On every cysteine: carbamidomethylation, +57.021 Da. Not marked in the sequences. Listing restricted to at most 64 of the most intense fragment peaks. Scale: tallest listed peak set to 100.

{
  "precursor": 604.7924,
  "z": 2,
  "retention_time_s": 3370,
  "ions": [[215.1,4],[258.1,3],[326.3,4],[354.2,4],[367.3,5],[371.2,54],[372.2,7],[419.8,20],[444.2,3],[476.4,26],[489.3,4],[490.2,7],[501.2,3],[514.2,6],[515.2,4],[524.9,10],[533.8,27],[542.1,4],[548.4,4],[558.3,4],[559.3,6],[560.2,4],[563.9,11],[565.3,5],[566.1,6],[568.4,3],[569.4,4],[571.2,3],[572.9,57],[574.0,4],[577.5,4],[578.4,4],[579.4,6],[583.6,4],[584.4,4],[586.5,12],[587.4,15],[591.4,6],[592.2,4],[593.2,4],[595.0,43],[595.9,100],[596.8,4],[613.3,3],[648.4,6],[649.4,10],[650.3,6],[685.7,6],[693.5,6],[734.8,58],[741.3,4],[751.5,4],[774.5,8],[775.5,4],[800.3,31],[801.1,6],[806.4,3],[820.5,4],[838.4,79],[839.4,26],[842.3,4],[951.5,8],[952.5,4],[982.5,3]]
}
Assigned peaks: 367.3 (y3 +YGK) | 514.2 (y4 +M[Oxidation]) | 613.3 (y5 +V) | 741.3 (y6 +Q) | 838.4 (y7 +P) | 419.8 (y7^2) | 951.5 (y8 +L) | 476.4 (y8^2) | 524.9 (y9^2 +P) | 258.1 (b2 +CP) | 842.3 (b7) | 371.2 (b3 or y6^2) | 595.9 (prec-H2O^2) | 839.4 (y7 M+1) | 952.5 (y8 M+1)
Match: CPLPQVM[Oxidation]YGK 99%
Modifications: oxidation on M7
Molecular formula: C53H85N13O15S2
Precursor mass error: -2.2 ppm
Explained intensity: 44%
Backbone bonds with an ion: 7 of 9
Observed mass: 1207.570 Da

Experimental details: The sample analysed here came from Magallana gigas. Conditions of this sample: material: gill mitochondria; extract: phosphoprotein-enriched mitochondrial proteins. The protease here was trypsin. Dissociation method: CID. Fragment masses are of low resolution, good to about 0.5 m/z.